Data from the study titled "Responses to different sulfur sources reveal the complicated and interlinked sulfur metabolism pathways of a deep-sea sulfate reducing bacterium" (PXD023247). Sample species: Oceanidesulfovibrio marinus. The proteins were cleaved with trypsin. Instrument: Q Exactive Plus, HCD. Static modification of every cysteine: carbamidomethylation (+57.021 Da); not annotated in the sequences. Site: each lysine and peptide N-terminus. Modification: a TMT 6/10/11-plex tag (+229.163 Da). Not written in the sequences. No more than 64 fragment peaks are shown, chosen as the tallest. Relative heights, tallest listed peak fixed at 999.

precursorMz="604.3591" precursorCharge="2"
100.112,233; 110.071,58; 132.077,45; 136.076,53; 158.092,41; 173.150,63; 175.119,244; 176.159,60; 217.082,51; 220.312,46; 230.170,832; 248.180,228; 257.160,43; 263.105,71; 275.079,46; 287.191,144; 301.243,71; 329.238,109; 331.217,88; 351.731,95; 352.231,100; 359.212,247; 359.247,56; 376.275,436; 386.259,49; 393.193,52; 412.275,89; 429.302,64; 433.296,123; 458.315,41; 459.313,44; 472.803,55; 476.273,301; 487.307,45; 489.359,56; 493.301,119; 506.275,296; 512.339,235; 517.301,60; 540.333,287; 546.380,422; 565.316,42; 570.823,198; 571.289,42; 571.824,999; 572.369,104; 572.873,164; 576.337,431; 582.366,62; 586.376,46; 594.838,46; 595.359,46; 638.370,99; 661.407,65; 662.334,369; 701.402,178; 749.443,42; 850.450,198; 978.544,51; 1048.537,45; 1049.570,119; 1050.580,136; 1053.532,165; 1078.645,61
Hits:
1) GPYDGLK [98%]
Modifications: only the fixed ones
Monoisotopic mass: 1206.7014 Da
Bond coverage: 5 of 6
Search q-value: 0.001
From protein: GyrI-like domain-containing protein (E8L03_16795, A0ABX6NKB6)
Protein positions: 99-105
Order not shown by the fragments: P2-Y3
Fragment annotation:
100.112,233 = unknown; 110.071,58 = unknown; 132.077,45 = unknown; 136.076,53 = immonium Y; 158.092,41 = unknown; 173.150,63 = unknown; 175.119,244 = unknown; 176.159,60 = unknown; 217.082,51 = unknown; 220.312,46 = unknown; 230.170,832 = whole tag; 248.180,228 = unknown; 257.160,43 = unknown; 263.105,71 = unknown; 275.079,46 = unknown; 287.191,144 = b1; 301.243,71 = unknown; 329.238,109 = unknown; 331.217,88 = unknown; 351.731,95 = unknown; 352.231,100 = unknown; 359.212,247 = unknown; 359.247,56 = y1-NH3; 376.275,436 = y1; 386.259,49 = unknown; 393.193,52 = unknown; 412.275,89 = unknown; 429.302,64 = unknown; 433.296,123 = unknown; 458.315,41 = unknown; 459.313,44 = unknown; 472.803,55 = unknown; 476.273,301 = unknown; 487.307,45 = unknown; 489.359,56 = y2; 493.301,119 = unknown; 506.275,296 = unknown; 512.339,235 = unknown; 517.301,60 = unknown; 540.333,287 = unknown; 546.380,422 = y3; 565.316,42 = unknown; 570.823,198 = unknown; 571.289,42 = unknown; 571.824,999 = unknown; 572.369,104 = unknown; 572.873,164 = unknown; 576.337,431 = unknown; 582.366,62 = unknown; 586.376,46 = unknown; 594.838,46 = unknown; 595.359,46 = unknown; 638.370,99 = unknown; 661.407,65 = y4; 662.334,369 = b4; 701.402,178 = unknown; 749.443,42 = unknown; 850.450,198 = unknown; 978.544,51 = unknown; 1048.537,45 = unknown; 1049.570,119 = unknown; 1050.580,136 = unknown; 1053.532,165 = unknown; 1078.645,61 = unknown